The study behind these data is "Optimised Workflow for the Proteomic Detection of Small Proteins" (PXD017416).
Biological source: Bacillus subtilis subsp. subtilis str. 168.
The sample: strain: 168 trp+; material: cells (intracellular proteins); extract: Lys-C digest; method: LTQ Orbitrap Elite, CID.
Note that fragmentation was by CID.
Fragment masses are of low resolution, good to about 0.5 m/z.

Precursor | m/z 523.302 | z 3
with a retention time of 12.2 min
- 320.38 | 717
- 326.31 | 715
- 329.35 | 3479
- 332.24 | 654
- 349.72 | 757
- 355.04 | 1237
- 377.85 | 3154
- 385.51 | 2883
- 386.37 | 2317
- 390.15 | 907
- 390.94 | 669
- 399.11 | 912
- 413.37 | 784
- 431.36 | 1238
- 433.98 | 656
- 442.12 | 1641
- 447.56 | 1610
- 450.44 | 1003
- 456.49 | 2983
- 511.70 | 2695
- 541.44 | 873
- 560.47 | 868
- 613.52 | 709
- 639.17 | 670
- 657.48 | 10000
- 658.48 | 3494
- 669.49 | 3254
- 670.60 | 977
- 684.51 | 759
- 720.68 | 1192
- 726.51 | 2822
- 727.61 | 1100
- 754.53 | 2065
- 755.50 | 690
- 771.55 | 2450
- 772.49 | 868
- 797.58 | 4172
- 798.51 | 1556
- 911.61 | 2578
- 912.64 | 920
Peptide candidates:
  LTRGLGAGANPEVGKK (0.99)
Elemental formula: C67H118N22O21
Theoretical neutral mass: 1566.8842 Da
From protein: Cell division protein FtsZ (ftsZ, P17865)
Protein positions: 65-80
Organism: Bacillus subtilis
Peak identities: y6^2+ = 329.35; y3 = 332.24; y4 = 431.36; b10-H2O^2+ = 447.56; y9^2+ = 450.44; b10^2+ = 456.49; b5 = 541.44; y5 = 560.47; y6 = 657.48; y6 isotope = 658.48; b7 = 669.49; b7 isotope = 670.60; b8 = 726.51; b8 isotope = 727.61; y7-NH3 = 754.53; y7-NH3 isotope = 755.50; y7 = 771.55; y7 isotope = 772.49; b9 = 797.58; b9 isotope = 798.51; b10 = 911.61; b10 isotope = 912.64